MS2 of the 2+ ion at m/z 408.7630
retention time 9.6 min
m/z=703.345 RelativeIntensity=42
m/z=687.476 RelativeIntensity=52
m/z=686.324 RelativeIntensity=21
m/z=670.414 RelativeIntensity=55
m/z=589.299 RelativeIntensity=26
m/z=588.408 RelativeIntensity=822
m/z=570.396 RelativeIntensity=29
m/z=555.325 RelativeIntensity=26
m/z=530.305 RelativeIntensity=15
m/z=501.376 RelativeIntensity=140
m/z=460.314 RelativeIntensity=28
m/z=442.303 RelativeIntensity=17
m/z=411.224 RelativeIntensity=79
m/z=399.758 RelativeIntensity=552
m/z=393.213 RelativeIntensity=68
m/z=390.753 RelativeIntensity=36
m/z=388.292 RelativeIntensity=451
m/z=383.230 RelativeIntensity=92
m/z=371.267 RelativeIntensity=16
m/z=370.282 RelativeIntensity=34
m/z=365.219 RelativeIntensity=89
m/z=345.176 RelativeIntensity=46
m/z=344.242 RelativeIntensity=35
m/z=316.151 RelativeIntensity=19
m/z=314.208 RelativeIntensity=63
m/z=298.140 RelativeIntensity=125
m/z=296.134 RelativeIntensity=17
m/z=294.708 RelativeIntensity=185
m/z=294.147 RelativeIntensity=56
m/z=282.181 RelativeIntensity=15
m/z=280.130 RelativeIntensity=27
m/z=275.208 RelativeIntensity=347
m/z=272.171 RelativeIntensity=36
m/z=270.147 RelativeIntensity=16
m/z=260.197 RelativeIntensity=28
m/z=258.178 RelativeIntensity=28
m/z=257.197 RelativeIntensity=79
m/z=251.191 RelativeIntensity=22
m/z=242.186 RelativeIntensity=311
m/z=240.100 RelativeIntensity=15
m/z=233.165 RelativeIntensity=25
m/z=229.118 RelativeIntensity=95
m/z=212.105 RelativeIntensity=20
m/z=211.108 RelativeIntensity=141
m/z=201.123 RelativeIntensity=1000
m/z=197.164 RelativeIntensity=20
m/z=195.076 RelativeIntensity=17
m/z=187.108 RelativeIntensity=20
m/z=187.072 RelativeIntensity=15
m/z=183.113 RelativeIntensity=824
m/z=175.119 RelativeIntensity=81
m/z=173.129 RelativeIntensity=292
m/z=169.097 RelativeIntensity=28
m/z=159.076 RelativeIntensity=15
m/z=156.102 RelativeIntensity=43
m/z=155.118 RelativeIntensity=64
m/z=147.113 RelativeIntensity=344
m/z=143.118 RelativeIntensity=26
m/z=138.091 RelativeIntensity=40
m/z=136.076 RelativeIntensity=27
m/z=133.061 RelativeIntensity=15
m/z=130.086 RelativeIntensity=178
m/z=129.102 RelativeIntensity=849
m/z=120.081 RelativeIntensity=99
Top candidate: EVSILKK, 99%
PTMs: none
Calculated mass: 815.5117 Da
Error: -0.3 ppm
Intensity explained: 73%
Bond coverage: 6 of 6
Observed mass: 815.511 Da
Stretches of unproven order: none
What each peak is: 129.102 is y_1-H2O; 130.086 is y_1-NH3; 147.113 is y_1; 169.097 is int. VS-H2O; 187.108 is int. VS; 201.123 is a_2; 211.108 is b_2-H2O; 229.118 is b_2; 242.186 is int. LK; 251.191 is y_4++; 257.197 is y_2-H2O; 258.178 is y_2-NH3; 275.208 is y_2; 294.708 is y_5++; 298.140 is b_3-H2O; 314.208 is int. SIL; 316.151 is b_3; 344.242 is y_6++; 370.282 is y_3-H2O; 371.267 is y_3-NH3; 388.292 is y_3; 399.758 is prec-H2O++; 411.224 is b_4-H2O; 442.303 is int. SILK; 501.376 is y_4; 570.396 is y_5-H2O; 588.408 is y_5; 670.414 is b_6; 687.476 is y_6

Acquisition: Sample details: strain: H9c2. Proteins were digested with trypsin. Fragmentation used: HCD.